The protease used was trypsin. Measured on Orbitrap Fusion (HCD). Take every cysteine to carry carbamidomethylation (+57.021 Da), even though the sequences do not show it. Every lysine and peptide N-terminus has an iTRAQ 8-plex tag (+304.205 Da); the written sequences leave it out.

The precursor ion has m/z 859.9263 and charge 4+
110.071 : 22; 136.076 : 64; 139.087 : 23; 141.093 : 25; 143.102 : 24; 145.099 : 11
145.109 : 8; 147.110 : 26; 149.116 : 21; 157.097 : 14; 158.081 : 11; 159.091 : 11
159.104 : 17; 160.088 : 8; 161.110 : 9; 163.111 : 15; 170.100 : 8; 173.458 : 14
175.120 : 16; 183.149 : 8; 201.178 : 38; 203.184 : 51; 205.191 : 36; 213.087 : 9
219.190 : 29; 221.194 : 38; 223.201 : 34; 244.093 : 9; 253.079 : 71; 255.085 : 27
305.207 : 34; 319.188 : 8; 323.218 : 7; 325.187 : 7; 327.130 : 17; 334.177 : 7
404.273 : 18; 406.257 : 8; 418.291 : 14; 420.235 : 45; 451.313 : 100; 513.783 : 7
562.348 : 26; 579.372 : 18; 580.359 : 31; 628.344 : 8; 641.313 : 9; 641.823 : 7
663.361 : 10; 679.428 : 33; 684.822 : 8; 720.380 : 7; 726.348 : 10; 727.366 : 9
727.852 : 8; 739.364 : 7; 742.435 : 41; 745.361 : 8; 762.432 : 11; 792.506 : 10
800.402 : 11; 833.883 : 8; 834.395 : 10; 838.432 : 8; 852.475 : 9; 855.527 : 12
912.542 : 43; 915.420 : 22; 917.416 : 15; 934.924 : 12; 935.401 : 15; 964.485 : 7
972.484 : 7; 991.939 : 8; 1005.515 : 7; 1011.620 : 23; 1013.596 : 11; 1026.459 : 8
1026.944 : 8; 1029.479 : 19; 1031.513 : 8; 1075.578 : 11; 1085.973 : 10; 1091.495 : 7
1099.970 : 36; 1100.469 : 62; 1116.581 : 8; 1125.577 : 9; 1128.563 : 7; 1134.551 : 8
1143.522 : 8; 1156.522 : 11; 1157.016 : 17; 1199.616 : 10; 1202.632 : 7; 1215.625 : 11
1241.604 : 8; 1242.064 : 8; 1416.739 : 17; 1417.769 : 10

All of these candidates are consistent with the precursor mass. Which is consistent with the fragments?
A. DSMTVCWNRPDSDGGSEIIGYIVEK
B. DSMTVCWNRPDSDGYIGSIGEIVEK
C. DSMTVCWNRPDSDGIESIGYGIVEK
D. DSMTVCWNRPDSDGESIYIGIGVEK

A
The b and y ions that match come to 13 for A, 10 for B, 10 for C and 9 for D.

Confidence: confident, 99%
Annotated peaks: immonium Y (136.08), immonium W (159.09), IGY internal (334.18), b1 (420.24), y1 (451.31), y2-18 (562.35), y2 (580.36), y3 (679.43), b9^2+ (727.85), b4 (739.36), y4 (792.51), b11^2+ (833.88), b5 (838.43), b13^2+ (934.92), b15^2+ (991.94), b16-18^2+ (1026.46), b16-17^2+ (1026.94), b17^2+ (1099.97), b17^2+ isotope (1100.47), b18^2+ (1156.52), b18^2+ isotope (1157.02)